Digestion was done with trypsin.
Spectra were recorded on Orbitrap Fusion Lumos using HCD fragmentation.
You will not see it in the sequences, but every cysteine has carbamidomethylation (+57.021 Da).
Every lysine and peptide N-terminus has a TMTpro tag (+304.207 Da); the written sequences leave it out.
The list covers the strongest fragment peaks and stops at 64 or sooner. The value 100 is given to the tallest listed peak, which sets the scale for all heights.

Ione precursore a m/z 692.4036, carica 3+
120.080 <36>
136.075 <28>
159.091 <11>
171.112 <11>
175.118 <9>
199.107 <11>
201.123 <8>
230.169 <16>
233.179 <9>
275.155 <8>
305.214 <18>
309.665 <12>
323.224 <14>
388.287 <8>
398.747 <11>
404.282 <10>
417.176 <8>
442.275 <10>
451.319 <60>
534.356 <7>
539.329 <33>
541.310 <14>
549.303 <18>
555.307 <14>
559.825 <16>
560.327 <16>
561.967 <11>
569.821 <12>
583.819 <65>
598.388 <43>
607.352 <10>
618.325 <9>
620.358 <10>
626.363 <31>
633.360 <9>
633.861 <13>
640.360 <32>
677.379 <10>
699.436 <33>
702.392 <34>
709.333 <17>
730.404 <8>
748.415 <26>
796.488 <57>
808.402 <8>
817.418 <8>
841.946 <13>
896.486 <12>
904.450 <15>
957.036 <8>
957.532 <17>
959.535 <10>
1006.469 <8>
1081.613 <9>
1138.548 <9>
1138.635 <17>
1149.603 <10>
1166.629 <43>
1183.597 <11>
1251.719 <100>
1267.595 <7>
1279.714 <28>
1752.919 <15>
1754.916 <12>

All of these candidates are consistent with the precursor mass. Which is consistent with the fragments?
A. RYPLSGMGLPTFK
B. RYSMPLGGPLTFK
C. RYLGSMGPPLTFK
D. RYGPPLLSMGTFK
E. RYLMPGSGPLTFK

Answer: A, RYPLSGMGLPTFK. How many b and y ions does each candidate match? 10 for A, 6 for B, 5 for C, 3 for D and 6 for E.

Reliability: 99%
What each peak is:
120.08  imm. F
136.08  imm. Y
305.21  whole tag
398.75  y4++
451.32  y1
555.31  b7++
583.82  b8++
598.39  y2
607.35  b2-NH3
640.36  b9++
699.44  y3
730.40  b11-H2O++
796.49  y4
1138.64  a8
1149.60  b8-NH3
1166.63  b8
1251.72  a9
1279.71  b9